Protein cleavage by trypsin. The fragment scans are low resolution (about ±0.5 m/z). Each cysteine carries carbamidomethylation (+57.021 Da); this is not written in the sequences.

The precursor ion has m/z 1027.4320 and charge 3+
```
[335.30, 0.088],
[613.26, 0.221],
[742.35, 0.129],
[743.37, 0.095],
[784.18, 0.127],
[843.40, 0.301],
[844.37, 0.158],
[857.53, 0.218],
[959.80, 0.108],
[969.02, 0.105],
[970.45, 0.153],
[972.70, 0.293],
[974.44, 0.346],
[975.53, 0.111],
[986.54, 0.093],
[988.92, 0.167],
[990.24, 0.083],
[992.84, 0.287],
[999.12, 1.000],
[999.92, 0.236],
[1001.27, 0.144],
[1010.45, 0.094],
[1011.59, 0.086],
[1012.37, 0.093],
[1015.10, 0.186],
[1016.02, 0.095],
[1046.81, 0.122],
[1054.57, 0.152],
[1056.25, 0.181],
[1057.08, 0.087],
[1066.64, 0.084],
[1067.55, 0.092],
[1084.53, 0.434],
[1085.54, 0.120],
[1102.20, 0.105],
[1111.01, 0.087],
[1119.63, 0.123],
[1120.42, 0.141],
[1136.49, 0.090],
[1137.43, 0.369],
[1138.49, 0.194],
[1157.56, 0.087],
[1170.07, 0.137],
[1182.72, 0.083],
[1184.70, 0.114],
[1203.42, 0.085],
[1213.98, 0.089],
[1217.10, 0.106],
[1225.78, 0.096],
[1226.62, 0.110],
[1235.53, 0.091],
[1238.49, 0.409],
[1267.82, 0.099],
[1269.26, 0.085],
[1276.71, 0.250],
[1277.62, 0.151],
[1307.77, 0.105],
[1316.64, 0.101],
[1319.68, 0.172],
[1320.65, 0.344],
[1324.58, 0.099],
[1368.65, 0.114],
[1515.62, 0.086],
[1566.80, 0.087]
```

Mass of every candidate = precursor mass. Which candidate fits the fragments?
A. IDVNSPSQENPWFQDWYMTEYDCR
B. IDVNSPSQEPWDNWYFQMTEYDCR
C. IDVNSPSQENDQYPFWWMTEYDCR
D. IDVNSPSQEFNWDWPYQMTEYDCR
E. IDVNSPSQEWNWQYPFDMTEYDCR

A, that is, IDVNSPSQENPWFQDWYMTEYDCR. Matched b and y ion counts: 17 for A, 14 for B, 13 for C, 12 for D and 11 for E.

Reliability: 99%
Fragment ions: y2 (335.30), y4 (613.26), y5 (742.35), y6 (843.40), y6 iso1 (844.37), y12^2+ (857.53), b9 (970.45), b16^2+ (972.70), y7 (974.44), y7 iso1 (975.53), y14^2+ (999.12), y15^2+ (1056.25), b10 (1084.53), b10 iso1 (1085.54), b18^2+ (1119.63), y8-NH3 or y16^2+ (1120.42), y8 (1137.43), y8 iso1 (1138.49), b19^2+ (1170.07), y17^2+ (1184.70), b20-H2O^2+ (1225.78), y19^2+ (1276.71)